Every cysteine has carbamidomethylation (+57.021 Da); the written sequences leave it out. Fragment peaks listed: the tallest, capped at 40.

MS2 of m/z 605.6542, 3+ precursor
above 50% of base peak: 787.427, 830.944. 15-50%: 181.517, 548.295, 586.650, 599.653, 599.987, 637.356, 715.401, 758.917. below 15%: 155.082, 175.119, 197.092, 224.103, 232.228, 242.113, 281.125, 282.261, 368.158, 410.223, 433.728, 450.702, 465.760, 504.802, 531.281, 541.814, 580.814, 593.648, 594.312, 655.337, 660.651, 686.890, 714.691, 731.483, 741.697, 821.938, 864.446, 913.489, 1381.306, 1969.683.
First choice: GPSGSGVLVMGGPSSLTRR, 0.99
PTMs: none; Theoretical neutral mass: 1813.9469 Da; Matched intensity: 81%; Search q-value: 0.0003; Protein: Ion transport domain-containing protein (CHLRE_09g390578v5, A0A2K3DE40); Position in protein: 1374-1392; Precursor neutral mass: 1813.941 Da; Stretches of unproven order: G11-R18
Peak annotations: {"155.082": "b(2)", "175.119": "y(1)", "224.103": "b(3)-H2O", "242.113": "b(3)", "281.125": "b(4)-H2O", "368.158": "b(5)-H2O", "465.760": "y(9)++", "531.281": "y(10)++", "580.814": "y(11)++", "586.650": "y(18)+++", "599.653": "precursor-H2O+++", "599.987": "precursor-NH3+++", "637.356": "y(12)++", "655.337": "b(8)", "686.890": "y(13)++", "715.401": "y(14)++", "758.917": "y(15)++", "787.427": "y(16)++", "821.938": "y(17)-H2O++", "830.944": "y(17)++", "913.489": "y(9)-NH3"}

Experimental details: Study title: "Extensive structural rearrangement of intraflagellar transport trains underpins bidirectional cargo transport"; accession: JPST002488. Source organism: Chlamydomonas reinhardtii. Conditions of this sample: strain: CC-4422 (dhc1b-3, mt+); genotype: dhc1b-3 temperature-sensitive dynein-2 heavy chain mutant; material: cilia; treatment: 34 °C for 10 hours, in situ DSSO cross-linking; medium: Tris-acetate-phosphate (TAP); extract: DSSO cross-linked peptides, size exclusion chromatography fraction; fraction: SEC C4. The proteins had been digested by trypsin. MS used: Orbitrap Eclipse.